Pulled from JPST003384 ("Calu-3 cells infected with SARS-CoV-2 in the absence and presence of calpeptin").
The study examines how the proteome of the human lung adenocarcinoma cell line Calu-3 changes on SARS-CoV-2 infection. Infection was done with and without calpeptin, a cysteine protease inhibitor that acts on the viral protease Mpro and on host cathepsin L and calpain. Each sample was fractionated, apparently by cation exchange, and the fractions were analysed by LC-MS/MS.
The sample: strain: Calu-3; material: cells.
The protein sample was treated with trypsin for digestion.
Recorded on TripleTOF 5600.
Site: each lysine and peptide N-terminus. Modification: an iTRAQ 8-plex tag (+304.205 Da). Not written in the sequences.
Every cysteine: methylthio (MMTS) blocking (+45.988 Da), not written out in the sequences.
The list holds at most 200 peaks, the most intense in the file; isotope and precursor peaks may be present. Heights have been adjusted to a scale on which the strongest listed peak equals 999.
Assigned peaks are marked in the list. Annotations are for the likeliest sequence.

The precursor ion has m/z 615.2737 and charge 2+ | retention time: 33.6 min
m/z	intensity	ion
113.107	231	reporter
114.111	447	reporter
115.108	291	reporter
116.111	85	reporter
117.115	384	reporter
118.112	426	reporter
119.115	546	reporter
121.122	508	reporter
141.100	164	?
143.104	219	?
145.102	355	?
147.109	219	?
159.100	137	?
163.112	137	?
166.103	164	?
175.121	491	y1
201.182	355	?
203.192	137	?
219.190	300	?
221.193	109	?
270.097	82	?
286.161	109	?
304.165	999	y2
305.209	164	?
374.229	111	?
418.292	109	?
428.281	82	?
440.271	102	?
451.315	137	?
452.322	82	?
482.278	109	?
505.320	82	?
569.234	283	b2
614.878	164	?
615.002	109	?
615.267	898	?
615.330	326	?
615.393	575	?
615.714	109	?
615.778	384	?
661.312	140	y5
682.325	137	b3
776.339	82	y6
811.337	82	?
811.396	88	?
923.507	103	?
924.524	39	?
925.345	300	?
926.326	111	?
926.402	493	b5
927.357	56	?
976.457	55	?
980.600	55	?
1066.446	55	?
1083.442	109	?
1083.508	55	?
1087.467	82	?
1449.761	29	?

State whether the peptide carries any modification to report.
No, none.

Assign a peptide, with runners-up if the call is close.
CDLEDER
Confidence: 95%
Other possibilities: none

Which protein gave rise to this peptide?
Ras-related protein Rap-1A (RAP1A, P62834), residues 118 to 124; it is shared, with other genes numbering 3.

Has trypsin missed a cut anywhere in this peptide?
Count: 0.

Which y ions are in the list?
y1, y2, y5 and y6.